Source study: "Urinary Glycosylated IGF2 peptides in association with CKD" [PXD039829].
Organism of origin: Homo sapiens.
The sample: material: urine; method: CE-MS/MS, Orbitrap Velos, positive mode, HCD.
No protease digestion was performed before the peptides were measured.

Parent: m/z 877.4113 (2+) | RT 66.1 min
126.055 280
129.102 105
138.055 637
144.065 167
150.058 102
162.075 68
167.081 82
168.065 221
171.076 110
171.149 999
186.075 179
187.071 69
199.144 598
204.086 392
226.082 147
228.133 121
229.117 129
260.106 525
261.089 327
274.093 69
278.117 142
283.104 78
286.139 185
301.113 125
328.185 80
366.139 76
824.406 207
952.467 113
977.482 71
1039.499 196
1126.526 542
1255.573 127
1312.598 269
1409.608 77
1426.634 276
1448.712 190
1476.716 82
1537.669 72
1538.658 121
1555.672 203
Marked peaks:
- y1, 150.058
- a2, 171.149
- internal GE, 187.071
- b2, 199.144
- internal VQ, 228.133
- internal VE, 229.117
- y2-H2O, 260.106
- y2-NH3, 261.089
- y2, 278.117
- internal ENG-H2O, 283.104
- internal ENG, 301.113
- b3, 328.185
- y7, 824.406
- y8, 952.467
- y9, 1039.499
- y10, 1126.526
- y11, 1255.573
- y12, 1312.598
- y13-NH3, 1409.608
- y13, 1426.634
- a14, 1448.712
- b14, 1476.716
- y14-H2O, 1537.669
- y14-NH3, 1538.658
- y14, 1555.672
Proposed peptides:
  VVENGESSQGRFSVQM - 0.99
Monoisotopic mass: 1752.8101 Da
Cleavages seen: 10 of 15
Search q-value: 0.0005
Source protein: Uromodulin (UMOD, P07911)
Location: 537-552